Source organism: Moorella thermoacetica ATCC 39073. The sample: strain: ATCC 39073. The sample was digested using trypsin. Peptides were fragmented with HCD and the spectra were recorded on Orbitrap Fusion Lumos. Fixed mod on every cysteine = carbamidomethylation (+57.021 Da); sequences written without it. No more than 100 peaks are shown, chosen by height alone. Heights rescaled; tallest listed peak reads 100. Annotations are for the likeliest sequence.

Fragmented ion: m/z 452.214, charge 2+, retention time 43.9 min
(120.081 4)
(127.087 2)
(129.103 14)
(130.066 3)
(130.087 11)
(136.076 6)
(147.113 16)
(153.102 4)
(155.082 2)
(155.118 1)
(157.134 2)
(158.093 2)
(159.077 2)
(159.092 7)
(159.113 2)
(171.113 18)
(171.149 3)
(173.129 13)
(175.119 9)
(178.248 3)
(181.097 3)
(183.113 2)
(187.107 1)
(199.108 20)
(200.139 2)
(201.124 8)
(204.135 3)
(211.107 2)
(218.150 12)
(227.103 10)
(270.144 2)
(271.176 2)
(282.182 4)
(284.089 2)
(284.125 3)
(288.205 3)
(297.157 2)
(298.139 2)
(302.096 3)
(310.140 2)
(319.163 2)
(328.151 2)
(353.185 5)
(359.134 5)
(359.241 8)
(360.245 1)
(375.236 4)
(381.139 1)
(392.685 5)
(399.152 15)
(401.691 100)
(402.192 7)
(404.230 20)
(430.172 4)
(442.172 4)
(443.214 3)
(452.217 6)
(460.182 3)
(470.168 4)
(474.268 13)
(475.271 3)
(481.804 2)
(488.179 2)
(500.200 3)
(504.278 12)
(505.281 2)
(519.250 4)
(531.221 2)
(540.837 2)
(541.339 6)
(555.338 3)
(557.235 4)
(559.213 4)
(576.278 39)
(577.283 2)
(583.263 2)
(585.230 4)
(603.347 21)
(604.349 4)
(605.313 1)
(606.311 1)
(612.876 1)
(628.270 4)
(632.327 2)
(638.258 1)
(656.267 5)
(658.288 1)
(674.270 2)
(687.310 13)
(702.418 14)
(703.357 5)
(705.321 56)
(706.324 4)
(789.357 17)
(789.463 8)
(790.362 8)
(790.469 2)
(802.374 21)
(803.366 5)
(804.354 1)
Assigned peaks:
129.10: y1-H2O+
130.09: y1-NH3+
147.11: y1+
159.09: W immonium
171.11: a2+
181.10: b2-H2O+
199.11: b2+
200.14: y2-H2O+
201.12: y2-NH3+
218.15: y2+
227.10: internal PE
284.09: internal EGD-H2O
284.13: internal PEG
302.10: internal EGD
310.14: b3-H2O+
328.15: b3+
359.13: internal GDW
392.69: y7-H2O++
399.15: internal PEGD
401.69: y7++
402.19: y7++ isotope
404.23: y3+
430.17: internal GDWA
443.21: precursor-H2O++
452.22: precursor++
488.18: internal EGDW
500.20: b5+
576.28: y5+
577.28: y5+ isotope
585.23: internal PEGDW
656.27: internal PEGDWA
687.31: y6-H2O+
705.32: y6+
706.32: y6+ isotope
802.37: y7+
Matches: {"TPEGDWAK": "99%"}
Intensity explained: 62%; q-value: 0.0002; Termini: one end was not made by the enzyme; Residues the ladder does not order: G4-D5